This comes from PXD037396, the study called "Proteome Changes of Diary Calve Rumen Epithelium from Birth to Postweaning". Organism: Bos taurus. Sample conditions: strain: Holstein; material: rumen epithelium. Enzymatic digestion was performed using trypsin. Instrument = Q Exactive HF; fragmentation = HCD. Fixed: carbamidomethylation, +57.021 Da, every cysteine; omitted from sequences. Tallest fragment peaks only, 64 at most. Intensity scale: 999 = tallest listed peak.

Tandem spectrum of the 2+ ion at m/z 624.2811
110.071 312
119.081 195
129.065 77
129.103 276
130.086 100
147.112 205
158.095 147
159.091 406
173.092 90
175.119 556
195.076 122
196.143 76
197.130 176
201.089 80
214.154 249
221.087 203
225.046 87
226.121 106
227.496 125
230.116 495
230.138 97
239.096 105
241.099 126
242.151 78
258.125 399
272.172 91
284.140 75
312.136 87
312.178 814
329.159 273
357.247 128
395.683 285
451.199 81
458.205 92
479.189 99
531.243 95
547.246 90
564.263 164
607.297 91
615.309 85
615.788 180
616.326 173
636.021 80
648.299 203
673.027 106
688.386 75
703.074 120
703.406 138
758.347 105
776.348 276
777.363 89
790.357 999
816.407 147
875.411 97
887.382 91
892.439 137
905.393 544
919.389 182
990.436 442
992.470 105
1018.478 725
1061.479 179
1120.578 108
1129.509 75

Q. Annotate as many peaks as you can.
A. 175.119 is y1 +R; 312.178 is y2 +H; 564.263 is y4 +HD; 790.357 is y6 +PE; 395.683 is y6²⁺; 919.389 is y7 +E; 990.436 is y8 +A; 1061.479 is y9 +A; 531.243 is y9²⁺; 258.125 is b2 +WA; 329.159 is b3 +A; 458.205 is b4 +E; 158.095 is y1-NH3; 547.246 is y4-NH3; 451.199 is y7-H2O²⁺; 173.092 is int AE-CO; 201.089 is int AE; 479.189 is int PEHD; 110.071 is Imm-H; 159.091 is Imm-W

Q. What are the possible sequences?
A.
1. WAAEPEHDHR: 0.99

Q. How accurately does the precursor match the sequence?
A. Computed m/z 624.2812, giving -0.2 ppm error.

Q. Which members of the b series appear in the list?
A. b2, b3 and b4.